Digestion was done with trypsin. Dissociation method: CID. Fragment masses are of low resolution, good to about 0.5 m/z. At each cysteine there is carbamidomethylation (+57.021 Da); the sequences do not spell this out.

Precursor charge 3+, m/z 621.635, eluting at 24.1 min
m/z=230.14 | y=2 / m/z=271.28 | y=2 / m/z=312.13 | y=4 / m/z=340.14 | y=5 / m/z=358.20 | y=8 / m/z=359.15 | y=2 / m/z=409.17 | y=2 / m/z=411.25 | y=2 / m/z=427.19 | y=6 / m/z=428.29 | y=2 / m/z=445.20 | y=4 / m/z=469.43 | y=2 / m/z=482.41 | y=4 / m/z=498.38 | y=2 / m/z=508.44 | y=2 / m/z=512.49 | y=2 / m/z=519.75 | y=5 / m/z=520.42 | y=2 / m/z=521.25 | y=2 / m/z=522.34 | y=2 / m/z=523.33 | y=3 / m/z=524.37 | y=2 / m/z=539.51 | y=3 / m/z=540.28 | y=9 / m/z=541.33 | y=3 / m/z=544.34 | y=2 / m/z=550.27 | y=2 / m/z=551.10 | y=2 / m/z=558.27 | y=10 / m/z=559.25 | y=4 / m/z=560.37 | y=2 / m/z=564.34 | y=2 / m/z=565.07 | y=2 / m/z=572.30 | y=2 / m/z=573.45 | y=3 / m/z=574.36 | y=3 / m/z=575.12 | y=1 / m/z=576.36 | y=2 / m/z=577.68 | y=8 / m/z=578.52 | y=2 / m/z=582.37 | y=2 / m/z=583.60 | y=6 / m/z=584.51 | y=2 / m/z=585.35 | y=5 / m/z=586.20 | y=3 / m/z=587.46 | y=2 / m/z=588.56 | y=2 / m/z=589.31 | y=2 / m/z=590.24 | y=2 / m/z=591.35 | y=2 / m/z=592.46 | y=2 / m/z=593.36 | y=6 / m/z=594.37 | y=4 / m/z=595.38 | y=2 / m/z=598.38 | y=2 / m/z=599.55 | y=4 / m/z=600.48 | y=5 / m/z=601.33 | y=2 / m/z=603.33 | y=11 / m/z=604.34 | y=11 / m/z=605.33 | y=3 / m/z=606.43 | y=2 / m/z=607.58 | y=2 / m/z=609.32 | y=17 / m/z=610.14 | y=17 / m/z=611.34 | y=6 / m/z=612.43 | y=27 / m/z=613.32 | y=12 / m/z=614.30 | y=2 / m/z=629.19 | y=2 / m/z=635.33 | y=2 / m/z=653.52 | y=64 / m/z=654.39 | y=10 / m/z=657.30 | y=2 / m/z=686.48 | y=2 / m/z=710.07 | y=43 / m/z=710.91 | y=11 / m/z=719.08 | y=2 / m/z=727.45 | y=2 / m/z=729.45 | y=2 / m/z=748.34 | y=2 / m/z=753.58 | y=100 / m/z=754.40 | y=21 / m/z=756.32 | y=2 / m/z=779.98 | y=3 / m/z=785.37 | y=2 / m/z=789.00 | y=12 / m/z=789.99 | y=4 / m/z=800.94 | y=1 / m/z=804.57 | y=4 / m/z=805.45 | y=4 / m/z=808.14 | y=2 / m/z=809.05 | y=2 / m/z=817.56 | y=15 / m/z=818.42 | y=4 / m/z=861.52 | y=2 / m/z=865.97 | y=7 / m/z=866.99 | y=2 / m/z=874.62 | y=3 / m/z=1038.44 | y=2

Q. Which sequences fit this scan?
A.
  GGDGASLAPVTGSSAHHWR [confident, 99%]

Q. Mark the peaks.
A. b5-H2O at 340.14; b5 at 358.20; b5 iso1 at 359.15; b6-H2O at 427.19; b6-H2O iso1 at 428.29; b6 at 445.20; y3 at 498.38; y9(2+) at 519.75; b7-H2O at 540.28; b7-H2O iso1 at 541.33; b7 at 558.27; b7 iso1 at 559.25; y12(2+) at 653.52; y13(2+) at 710.07; y14(2+) at 753.58; y15(2+) at 789.00; y16(2+) at 817.56

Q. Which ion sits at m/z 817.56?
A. The ion y16(2+) gives the peak at m/z 817.56; it corresponds to the last 16 residues (GASLAPVTGSSAHHWR), charge 2+.